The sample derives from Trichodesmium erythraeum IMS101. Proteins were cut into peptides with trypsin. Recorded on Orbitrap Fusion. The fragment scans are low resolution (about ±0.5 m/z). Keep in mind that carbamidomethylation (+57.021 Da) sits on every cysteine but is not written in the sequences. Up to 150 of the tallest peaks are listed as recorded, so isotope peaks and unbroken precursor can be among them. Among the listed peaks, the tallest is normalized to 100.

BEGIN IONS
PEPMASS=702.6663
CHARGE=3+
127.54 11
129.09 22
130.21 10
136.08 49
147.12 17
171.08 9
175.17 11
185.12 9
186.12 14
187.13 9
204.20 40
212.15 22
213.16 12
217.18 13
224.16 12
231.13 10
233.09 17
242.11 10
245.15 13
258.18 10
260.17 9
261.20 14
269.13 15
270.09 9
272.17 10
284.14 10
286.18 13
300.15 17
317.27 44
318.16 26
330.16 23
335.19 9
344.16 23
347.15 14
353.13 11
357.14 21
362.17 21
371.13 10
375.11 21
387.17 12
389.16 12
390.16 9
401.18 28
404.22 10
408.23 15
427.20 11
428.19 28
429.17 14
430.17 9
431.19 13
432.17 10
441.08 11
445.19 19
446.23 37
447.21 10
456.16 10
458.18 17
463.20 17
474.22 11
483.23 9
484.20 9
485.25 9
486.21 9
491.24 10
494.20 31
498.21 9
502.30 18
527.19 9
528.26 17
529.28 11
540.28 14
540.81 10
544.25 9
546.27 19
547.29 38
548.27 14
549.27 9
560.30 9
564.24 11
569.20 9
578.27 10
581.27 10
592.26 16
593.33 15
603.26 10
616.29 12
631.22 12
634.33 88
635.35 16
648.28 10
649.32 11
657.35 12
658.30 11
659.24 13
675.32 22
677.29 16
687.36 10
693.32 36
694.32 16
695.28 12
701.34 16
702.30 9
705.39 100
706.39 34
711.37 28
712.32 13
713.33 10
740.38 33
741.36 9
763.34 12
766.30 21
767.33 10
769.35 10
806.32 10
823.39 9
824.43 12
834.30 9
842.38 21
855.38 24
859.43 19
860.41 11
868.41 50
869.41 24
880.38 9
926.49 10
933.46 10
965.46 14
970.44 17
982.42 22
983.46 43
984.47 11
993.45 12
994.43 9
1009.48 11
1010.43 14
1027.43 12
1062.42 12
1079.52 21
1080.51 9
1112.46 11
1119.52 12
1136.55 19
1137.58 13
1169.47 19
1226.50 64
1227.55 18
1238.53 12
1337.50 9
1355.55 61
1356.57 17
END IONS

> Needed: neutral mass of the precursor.
Using (m/z − 1.00728) × 3, the mass is 2104.977 Da.

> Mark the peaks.
147.12 y1 +K; 204.20 y2 +G; 317.27 y3 +I; 446.23 y4 +E; 547.29 y5 +T; 634.33 y6 +S; 705.39 y7 +A; 868.41 y8 +Y; 982.42 y9 +N; 1079.52 y10 +P; 540.28 y10++; 1136.55 y11 +G; 245.15 b2 +FP; 408.23 b3 +Y; 711.37 b6 +TTT; 842.38 b7 +M; 970.44 b8 +Q; 1027.43 b9 +G; 1238.53 b11 +PN; 129.09 y1-H2O; 186.12 y2-H2O; 300.15 y3-NH3; 428.19 y4-H2O; 616.29 y6-H2O; 687.36 y7-H2O; 491.24 b4-H2O; 592.26 b5-H2O; 693.32 b6-H2O; 136.08 imm Y; 447.21 y4 13C; 548.27 y5 13C; 635.35 y6 13C; 694.32 b6-H2O 13C; 706.39 y7 13C; 712.32 b6 13C; 869.41 y8 13C; 1080.51 y10 13C; 1137.58 y11 13C

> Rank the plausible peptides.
{"FPYTTTMQGPNYASTEIGK": "high"}